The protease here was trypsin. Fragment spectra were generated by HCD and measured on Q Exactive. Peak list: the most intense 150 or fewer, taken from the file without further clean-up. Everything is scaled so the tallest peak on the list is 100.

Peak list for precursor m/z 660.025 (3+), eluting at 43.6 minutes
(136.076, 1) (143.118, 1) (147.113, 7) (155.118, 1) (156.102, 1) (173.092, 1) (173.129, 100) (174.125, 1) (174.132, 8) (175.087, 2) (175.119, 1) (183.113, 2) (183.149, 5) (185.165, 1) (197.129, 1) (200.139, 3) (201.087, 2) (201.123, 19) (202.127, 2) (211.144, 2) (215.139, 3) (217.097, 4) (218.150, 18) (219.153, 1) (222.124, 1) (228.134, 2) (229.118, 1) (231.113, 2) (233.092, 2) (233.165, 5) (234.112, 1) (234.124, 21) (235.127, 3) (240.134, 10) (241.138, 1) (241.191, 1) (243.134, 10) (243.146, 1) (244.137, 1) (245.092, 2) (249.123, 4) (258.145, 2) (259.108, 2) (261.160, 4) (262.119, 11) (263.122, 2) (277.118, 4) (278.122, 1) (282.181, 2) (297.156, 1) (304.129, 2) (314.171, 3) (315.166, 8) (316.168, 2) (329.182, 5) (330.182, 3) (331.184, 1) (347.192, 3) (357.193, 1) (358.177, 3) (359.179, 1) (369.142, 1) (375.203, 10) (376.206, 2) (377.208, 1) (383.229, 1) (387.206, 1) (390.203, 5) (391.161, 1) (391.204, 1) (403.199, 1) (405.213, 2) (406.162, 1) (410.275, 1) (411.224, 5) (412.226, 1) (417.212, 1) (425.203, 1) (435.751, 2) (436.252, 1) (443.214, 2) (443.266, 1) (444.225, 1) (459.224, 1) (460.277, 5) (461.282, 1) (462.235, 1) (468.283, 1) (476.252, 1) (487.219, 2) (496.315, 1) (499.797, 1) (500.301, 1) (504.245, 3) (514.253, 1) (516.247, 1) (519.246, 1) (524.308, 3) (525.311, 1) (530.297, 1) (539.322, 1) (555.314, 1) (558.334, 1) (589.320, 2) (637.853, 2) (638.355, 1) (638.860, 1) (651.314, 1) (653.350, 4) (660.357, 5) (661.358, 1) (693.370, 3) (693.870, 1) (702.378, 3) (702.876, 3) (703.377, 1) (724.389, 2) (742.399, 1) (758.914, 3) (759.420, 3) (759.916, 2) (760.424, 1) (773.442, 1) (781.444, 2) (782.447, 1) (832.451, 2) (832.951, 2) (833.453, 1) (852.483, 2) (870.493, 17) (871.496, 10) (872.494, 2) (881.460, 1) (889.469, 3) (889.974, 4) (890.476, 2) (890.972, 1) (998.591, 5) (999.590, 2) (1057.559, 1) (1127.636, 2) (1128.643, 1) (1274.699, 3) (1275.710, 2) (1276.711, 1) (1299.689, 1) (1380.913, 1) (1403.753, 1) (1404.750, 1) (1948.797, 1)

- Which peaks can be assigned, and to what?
  147.11 y1, 173.09 int. AE-CO, 173.13 a2, 174.13 a2 M+1, 183.11 b2-H2O, 183.15 int. PI-CO, 200.14 y2-H2O, 201.09 int. AE, 201.12 b2, 202.13 b2 M+1, 211.14 int. PI, 215.14 int. LE-CO, 218.15 y2, 219.15 y2 M+1, 228.13 int. LN, 233.17 int. FL-CO, 234.12 int. NF-CO, 235.13 int. NF-CO M+1, 240.13 int. EK-H2O, 241.14 int. EK-H2O M+1, 243.13 int. LE, 244.14 int. LE M+1, 249.12 int. EF-CO, 258.15 int. EK, 259.11 int. EF-H2O, 261.16 int. FL, 262.12 int. NF, 263.12 int. NF M+1, 277.12 int. EF, 278.12 int. EF M+1, 282.18 int. PIA, 297.16 b3-H2O, 314.17 int. IAE, 315.17 b3, 316.17 b3 M+1, 329.18 y3-H2O, 347.19 y3, 375.20 int. LNF, 376.21 int. LNF M+1, 377.21 int. LNF M+2, 387.21 int. FEK-H2O, 390.20 int. FLE, 391.20 int. FLE M+1, 405.21 int. FEK, 406.16 int. EFE, 410.28 int. KPIA, 411.22 int. PIAE, 412.23 int. PIAE M+1, 435.75 y8++, 436.25 y8++ M+1, 443.21 int. AELE, 444.23 b4-H2O, 460.28 y4, 461.28 y4 M+1, 462.24 b4, 468.28 int. EKPI, 499.80 y9++, 500.30 y9++ M+1, 504.25 int. NFLE, 519.25 int. LEFE, 524.31 int. PIAEL, 525.31 int. PIAEL M+1, 555.31 y10-H2O++, 589.32 y5, 637.85 y11++, 638.36 y11++ M+1, 638.86 y11++ M+2, 653.35 int. PIAELE, 693.37 y12-H2O++, 693.87 y12-H2O++ M+1, 702.38 y12++, 702.88 y12++ M+1, 703.38 y12++ M+2, 758.91 y13++, 759.42 y13++ M+1, 759.92 y13++ M+2, 760.42 y13++ M+3, 773.44 y7, 832.45 y14++, 832.95 y14++ M+1, 833.45 y14++ M+2, 852.48 y8-H2O, 870.49 y8, 871.50 y8 M+1, 872.49 y8 M+2, 889.47 y15++, 889.97 y15++ M+1, 890.48 y15++ M+2, 890.97 y15++ M+3, 998.59 y9, 999.59 y9 M+1, 1127.64 y10, 1128.64 y10 M+1, 1274.70 y11, 1275.71 y11 M+1, 1276.71 y11 M+2, 1403.75 y12, 1404.75 y12 M+1

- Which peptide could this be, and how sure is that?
  SLNFLEFEKPIAELEAK
Confidence: 99%

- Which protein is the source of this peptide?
  Acetyl-coenzyme A carboxylase carboxyl transferase subunit alpha (accA, A0ABR9Z1X1), residues 2 to 18.

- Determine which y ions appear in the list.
  y1, y2, y3, y4, y5, y7, y8, y9, y10, y11, y12, y13, y14 and y15.